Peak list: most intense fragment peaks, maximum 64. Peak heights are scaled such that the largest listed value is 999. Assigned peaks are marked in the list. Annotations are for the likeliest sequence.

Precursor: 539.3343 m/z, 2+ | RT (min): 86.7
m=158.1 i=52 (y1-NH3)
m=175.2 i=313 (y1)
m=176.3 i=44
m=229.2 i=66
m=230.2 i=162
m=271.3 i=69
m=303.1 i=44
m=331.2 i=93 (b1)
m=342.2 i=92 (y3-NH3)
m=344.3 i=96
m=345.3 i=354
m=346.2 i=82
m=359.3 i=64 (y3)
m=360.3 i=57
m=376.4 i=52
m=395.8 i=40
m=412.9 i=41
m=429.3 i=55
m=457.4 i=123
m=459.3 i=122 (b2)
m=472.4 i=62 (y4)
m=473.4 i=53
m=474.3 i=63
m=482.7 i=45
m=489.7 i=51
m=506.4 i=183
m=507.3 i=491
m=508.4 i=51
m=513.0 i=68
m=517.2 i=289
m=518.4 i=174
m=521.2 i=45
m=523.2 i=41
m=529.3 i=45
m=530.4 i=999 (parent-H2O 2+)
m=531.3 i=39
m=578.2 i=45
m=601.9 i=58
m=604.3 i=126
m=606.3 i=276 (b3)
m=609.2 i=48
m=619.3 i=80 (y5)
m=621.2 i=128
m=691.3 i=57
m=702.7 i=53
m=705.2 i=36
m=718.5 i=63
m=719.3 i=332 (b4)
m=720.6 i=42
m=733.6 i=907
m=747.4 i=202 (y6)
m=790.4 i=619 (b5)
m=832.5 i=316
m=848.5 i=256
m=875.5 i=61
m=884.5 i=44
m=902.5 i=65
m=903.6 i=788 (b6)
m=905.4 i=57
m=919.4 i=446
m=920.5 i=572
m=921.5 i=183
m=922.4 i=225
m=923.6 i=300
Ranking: {"[TMT6plex]-TQFIALR": "almost certain"}
Modified residues: a TMT 6/10/11-plex tag on the N-terminus
Molecular formula: C47[13C]4H85N12[15N]O12
Calculated mass: 1076.6545 Da
Error: -0.4 ppm
Intensity explained: 37%
Bond coverage: 6 of 6
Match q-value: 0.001
Neutral mass: 1076.654 Da

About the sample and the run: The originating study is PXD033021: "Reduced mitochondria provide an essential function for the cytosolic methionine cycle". The origin of the sample is Paratrimastix pyriformis. Conditions of this sample: material: cells; tmt channels: differential centrifugation subcellular fractions (LOPIT). Digestion of the proteins employed trypsin. Fragmentation was carried out by CID, with Orbitrap Fusion as the instrument. Low-resolution MS/MS; allow 0.5 m/z on fragment masses.